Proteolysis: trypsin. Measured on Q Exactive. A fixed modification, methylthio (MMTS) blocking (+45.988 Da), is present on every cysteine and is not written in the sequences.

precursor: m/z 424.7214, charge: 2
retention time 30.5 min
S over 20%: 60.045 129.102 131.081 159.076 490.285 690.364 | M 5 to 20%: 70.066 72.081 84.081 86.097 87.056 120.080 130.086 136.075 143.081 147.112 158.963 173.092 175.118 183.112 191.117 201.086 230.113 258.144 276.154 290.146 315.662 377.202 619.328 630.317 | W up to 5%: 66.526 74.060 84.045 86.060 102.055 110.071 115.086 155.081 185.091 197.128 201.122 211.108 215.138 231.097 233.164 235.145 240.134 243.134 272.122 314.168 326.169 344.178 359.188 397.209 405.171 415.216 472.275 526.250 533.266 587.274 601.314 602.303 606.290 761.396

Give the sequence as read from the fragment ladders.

The precursor, m/z 424.7214 with charge state 2+, has neutral mass 847.428 Da.

y series, read from the C-terminus, starting from water plus a proton (19.018):
y1 147.112: +128.094 = K
y2 276.154: +129.042 = E
y3 377.202: +101.048 = T
y4 490.285: +113.083 = L/I
y5 619.328: +129.043 = E
y6 690.364: +71.036 = A
y7 761.396: +71.032 = A
Last y ion to whole peptide (MH+): 87.04 = S

b ions in order from the N-terminus, measured from a proton (1.007):
b2 159.076: +158.069 = a gap that fits A + S, or G + T (order open)
b3 230.113: +71.037 = A

It matches SAAEITEK, which is 847.429 Da by calculation. The ladders do not distinguish L from I.

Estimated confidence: 99%
Peak annotations: {"y1": 147.11, "y2": 276.15, "y3": 377.20, "y4": 490.29, "y5": 619.33, "y6": 690.36, "y7": 761.40, "b2": 159.08, "b3": 230.11, "y1-18": 129.10, "y1-17": 130.09, "y2-18": 258.14, "y3-18": 359.19, "y4-18": 472.28, "y5-18": 601.31, "y5-17": 602.30, "a1": 60.05, "a2": 131.08, "int. AA-28": 115.09, "int. AA": 143.08, "int. AE-28": 173.09, "int. IT-18": 197.13, "int. AE": 201.09, "int. IT": 215.14, "int. TE": 231.10, "int. EI": 243.13, "int. AAE": 272.12, "int. AEI": 314.17, "int. EIT-18": 326.17, "int. EIT": 344.18, "int. AEIT": 415.22, "T immonium": 74.06, "E-18 immonium": 84.05, "K-17 immonium": 84.08, "L/I immonium": 86.10, "E immonium": 102.06}